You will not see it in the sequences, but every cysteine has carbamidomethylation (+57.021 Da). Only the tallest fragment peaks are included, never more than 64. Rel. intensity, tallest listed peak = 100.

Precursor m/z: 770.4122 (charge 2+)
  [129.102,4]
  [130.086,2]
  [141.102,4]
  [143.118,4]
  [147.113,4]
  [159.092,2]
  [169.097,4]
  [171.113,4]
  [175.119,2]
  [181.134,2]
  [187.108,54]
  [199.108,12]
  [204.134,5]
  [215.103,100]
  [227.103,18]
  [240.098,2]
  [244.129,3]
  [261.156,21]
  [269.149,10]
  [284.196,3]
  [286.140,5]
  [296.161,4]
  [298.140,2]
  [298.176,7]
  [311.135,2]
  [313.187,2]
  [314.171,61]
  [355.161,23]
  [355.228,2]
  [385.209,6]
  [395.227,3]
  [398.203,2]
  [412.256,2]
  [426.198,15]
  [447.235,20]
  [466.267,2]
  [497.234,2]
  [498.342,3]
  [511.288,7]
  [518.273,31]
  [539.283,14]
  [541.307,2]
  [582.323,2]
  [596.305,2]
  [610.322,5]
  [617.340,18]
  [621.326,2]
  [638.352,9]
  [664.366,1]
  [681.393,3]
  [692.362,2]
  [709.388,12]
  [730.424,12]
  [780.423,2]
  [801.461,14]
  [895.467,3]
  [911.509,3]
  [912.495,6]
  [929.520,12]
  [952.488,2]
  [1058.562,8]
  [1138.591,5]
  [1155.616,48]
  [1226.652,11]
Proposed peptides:
1. DVVAPEQALVAWGGK, 99%
Modifications: none; Elemental formula: C70H110N18O21; Theoretical neutral mass: 1538.8093 Da; Intensity explained: 86%; Protein: Motile sperm domain-containing protein 2-like (LOC118281058, A0A2H1WZP6); Precursor neutral mass: 1538.810 Da; Residues the ladder does not order: D1-V2
Identified fragments:
215.103  b2
314.171  b3
187.108  a2
1155.616  y11
518.273  y5
355.161  int(PEQ)
261.156  y3
447.235  y4
227.103  int(PE)
617.340  y6
426.198  int(APEQ)
801.461  y8
539.283  int(PEQAL)
929.520  y9
730.424  y7
199.108  int(PE-CO)
1226.652  y12
638.352  int(PEQALV)
1058.562  y10
912.495  y9-NH3
385.209  b4
204.134  y2
1138.591  y11-NH3
169.097  int(AP)
129.102  y1-H2O
171.113  int(VA)
296.161  b3-H2O
141.102  int(AP-CO)
147.113  y1
143.118  int(VA-CO)
244.129  y3-NH3
284.196  int(ALV)
298.140  int(APE)
313.187  int(QAL)
159.092  Imm-W
412.256  int(QALV)
130.086  y1-NH3

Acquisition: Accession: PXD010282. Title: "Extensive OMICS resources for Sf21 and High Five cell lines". Organisms in this study: Spodoptera frugiperda and Trichoplusia ni. Conditions of this sample: strain: Sf21; material: cells; extract: tryptic peptides, high pH reversed-phase prefractionated; method: MaxQuant Andromeda peak list, HCD FTMS. The protease here was trypsin. Fragments with a clear isotope pattern were recalculated as singly charged ions.